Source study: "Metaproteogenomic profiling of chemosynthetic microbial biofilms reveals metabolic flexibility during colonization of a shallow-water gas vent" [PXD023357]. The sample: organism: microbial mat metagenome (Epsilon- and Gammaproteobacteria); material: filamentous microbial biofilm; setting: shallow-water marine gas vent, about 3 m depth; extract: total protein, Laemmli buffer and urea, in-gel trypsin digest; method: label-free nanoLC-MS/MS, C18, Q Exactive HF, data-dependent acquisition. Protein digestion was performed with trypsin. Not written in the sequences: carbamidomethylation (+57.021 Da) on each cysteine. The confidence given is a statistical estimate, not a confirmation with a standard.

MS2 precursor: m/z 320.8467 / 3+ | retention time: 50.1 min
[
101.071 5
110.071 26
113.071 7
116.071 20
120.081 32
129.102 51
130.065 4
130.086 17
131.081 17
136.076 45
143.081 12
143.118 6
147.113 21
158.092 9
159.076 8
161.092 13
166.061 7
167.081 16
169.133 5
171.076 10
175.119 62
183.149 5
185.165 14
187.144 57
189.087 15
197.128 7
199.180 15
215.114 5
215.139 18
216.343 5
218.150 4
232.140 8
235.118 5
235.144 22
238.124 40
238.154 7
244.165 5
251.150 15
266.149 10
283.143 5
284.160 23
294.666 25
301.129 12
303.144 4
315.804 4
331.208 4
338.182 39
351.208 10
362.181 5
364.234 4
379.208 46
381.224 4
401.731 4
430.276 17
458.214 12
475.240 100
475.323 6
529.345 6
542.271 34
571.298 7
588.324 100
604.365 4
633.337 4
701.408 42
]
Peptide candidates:
* ASTLIHYR - very strong, 99%
Chemical formula: C43H69N13O12
Calculated mass: 959.5189 Da
Precursor error: -0.6 ppm
Share of listed intensity explained: 60%
Backbone bonds with an ion: 6 of 7
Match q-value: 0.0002
Measured neutral mass: 959.518 Da
Order taken from the database: A1-S2
Labelled peaks:
ion	m/z
immonium H	110.07
a2	131.08
immonium Y	136.08
y1-NH3	158.09
b2	159.08
internal ST-CO	161.09
internal ST-H2O	171.08
y1	175.12
internal TL-CO	187.14
internal ST	189.09
internal TL-H2O	197.13
internal TL	215.14
y3^2	238.12
internal IH	251.15
y4^2	294.67
internal HY	301.13
y2	338.18
y5^2	351.21
internal LIH	364.23
y6^2	401.73
y3-NH3	458.21
y3	475.24
y4-NH3	571.30
y4	588.32
y5	701.41